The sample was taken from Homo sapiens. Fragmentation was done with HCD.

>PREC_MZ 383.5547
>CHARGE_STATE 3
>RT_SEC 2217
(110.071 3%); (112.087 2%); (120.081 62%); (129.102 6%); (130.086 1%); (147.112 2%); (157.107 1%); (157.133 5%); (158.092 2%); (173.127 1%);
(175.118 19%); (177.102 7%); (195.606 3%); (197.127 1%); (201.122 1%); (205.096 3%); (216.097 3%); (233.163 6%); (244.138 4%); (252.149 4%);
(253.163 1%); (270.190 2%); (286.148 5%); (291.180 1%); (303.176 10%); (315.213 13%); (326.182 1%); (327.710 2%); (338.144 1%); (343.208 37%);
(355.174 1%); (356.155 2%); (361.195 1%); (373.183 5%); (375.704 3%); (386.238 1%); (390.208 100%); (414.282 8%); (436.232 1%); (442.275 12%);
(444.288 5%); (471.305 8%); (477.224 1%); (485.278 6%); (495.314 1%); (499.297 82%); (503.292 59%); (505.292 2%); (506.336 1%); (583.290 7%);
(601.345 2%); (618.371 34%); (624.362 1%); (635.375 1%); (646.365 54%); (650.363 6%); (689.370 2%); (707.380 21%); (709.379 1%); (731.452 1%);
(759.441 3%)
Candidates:
* RSVVGFLSQR - confident
Elemental formula: C50H85N17O14
Error: -3.4 ppm
Share of listed intensity explained: 90%
Bonds covered: 8 of 9
Protein match: DDB1- and CUL4-associated factor 5 (DCAF5, Q96JK2)
Location: 12-21
Organism: Homo sapiens
Measured neutral mass: 1147.642 Da
Residues the ladder does not order: R1-S2
Annotated peaks:
112.087 → immonium R-NH3
120.081 → immonium F
157.107 → y1-H2O+
158.092 → y1-NH3+
173.127 → int(LS-CO)
175.118 → y1+
177.102 → int(GF-CO)
195.606 → y3++
201.122 → int(LS)
205.096 → int(GF)
216.097 → int(SQ)
244.138 → b2+
252.149 → y4++
286.148 → y2-NH3+
303.176 → y2+
315.213 → a3+
326.182 → b3-NH3+
343.208 → b3+
373.183 → y3-NH3+
390.208 → y3+
414.282 → a4+
442.275 → b4+
471.305 → a5+
485.278 → y4-H2O+
499.297 → b5+
503.292 → y4+
618.371 → a6+
646.365 → b6+
650.363 → y5+
689.370 → y6-H2O+
707.380 → y6+
731.452 → a7+
759.441 → b7+